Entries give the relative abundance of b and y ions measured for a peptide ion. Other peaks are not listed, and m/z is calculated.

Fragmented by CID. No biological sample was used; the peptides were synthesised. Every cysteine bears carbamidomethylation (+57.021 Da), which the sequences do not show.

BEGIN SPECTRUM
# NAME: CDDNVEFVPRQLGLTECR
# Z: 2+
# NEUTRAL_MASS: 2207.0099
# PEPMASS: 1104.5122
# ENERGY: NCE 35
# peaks
335.150, 4 [y2]
565.240, 2 [y4]
615.325, 4 [y10^2]
664.859, 3 [y11^2]
678.324, 2 [y5]
733.246, 1 [b6]
735.345, 4 [y6]
738.393, 23 [y12^2]
802.914, 3 [y13^2]
848.429, 5 [y7]
852.448, 5 [y14^2]
880.314, 2 [b7]
909.470, 100 [y15^2]
966.983, 87 [y16^2]
976.488, 6 [y8]
979.383, 2 [b8]
1017.456, 1 [b17^2]
1024.497, 2 [y17^2]
1076.435, 2 [b9]
1229.642, 4 [y10]
1232.536, 3 [b10]
1328.710, 1 [y11]
1360.595, 2 [b11]
1473.679, 1 [b12]
1530.701, 1 [b13]
1873.875, 7 [b16]
END SPECTRUM

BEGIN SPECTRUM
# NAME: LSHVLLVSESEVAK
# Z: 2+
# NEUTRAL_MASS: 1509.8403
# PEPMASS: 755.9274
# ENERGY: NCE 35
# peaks
218.150, 2 [y2]
317.218, 4 [y3]
338.182, 19 [b3]
381.747, 2 [b7^2]
425.263, 3 [b8^2]
437.251, 38 [b4]
446.261, 6 [y4]
481.264, 4 [y9^2]
489.785, 1 [b9^2]
533.293, 23 [y5]
550.335, 47 [b5]
587.340, 8 [y11^2]
647.356, 5 [b12^2]
655.869, 100 [y12^2]
662.336, 25 [y6]
663.419, 57 [b6]
682.875, 9 [b13^2]
699.385, 5 [y13^2]
749.368, 65 [y7]
762.487, 26 [b7]
848.436, 72 [y8]
849.519, 44 [b8]
961.520, 62 [y9]
978.562, 9 [b9]
1065.594, 9 [b10]
1074.604, 99 [y10]
1173.672, 23 [y11]
1194.636, 6 [b11]
1293.705, 6 [b12]
1310.731, 2 [y12]
1364.742, 13 [b13]
END SPECTRUM

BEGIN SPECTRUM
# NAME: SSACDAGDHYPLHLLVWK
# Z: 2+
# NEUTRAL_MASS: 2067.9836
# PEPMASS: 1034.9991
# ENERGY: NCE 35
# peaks
333.192, 10 [y2]
406.139, 2 [b4]
432.261, 11 [y3]
451.159, 2 [b9^2]
521.166, 5 [b5]
532.691, 5 [b10^2]
545.345, 15 [y4]
581.217, 3 [b11^2]
584.847, 7 [y9^2]
592.203, 4 [b6]
637.759, 3 [b12^2]
649.225, 2 [b7]
653.377, 3 [y10^2]
658.429, 12 [y5]
706.288, 19 [b13^2]
739.401, 8 [y12^2]
762.830, 57 [b14^2]
764.252, 17 [b8]
774.920, 8 [y13^2]
795.488, 18 [y6]
819.372, 56 [b15^2]
832.433, 34 [y14^2]
868.907, 63 [b16^2]
901.310, 33 [b9]
908.572, 18 [y7]
912.448, 17 [y15^2]
947.967, 42 [y16^2]
961.946, 44 [b17^2]
991.483, 41 [y17^2]
1005.624, 100 [y8]
1064.374, 48 [b10]
1161.427, 9 [b11]
1168.688, 37 [y9]
1274.511, 11 [b12]
1305.747, 62 [y10]
1411.570, 14 [b13]
1420.774, 6 [y11]
1477.795, 14 [y12]
1524.654, 18 [b14]
1548.832, 12 [y13]
1637.738, 22 [b15]
1663.859, 7 [y14]
1736.806, 40 [b16]
1894.927, 4 [y16]
1922.885, 7 [b17]
END SPECTRUM

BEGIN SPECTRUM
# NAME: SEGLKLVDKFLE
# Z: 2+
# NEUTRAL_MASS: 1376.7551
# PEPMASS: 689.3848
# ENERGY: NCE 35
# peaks
217.082, 8 [b2]
261.145, 18 [y2]
274.103, 19 [b3]
387.187, 13 [b4]
408.213, 6 [y3]
485.782, 3 [b9^2]
496.295, 4 [y8^2]
515.282, 6 [b5]
536.308, 25 [y4]
552.837, 3 [y9^2]
559.316, 30 [b10^2]
581.348, 47 [y10^2]
615.858, 100 [b11^2]
628.366, 22 [b6]
645.869, 3 [y11^2]
651.335, 24 [y5]
727.435, 35 [b7]
750.403, 21 [y6]
842.462, 36 [b8]
863.487, 32 [y7]
970.557, 31 [b9]
991.582, 21 [y8]
1104.666, 1 [y9]
1117.625, 25 [b10]
1161.688, 5 [y10]
1230.709, 4 [b11]
END SPECTRUM

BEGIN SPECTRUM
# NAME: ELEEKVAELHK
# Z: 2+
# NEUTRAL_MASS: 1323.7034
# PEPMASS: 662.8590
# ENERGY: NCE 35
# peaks
284.172, 18 [y2]
372.177, 6 [b3]
397.256, 35 [y3]
477.274, 18 [y8^2]
501.219, 12 [b4]
526.298, 24 [y4]
541.796, 24 [y9^2]
589.806, 47 [b10^2]
597.336, 65 [y5]
598.338, 100 [y10^2]
629.314, 6 [b5]
696.404, 59 [y6]
728.383, 18 [b6]
799.420, 12 [b7]
824.499, 35 [y7]
928.462, 29 [b8]
953.541, 35 [y8]
1041.546, 29 [b9]
1082.584, 18 [y9]
1178.605, 24 [b10]
END SPECTRUM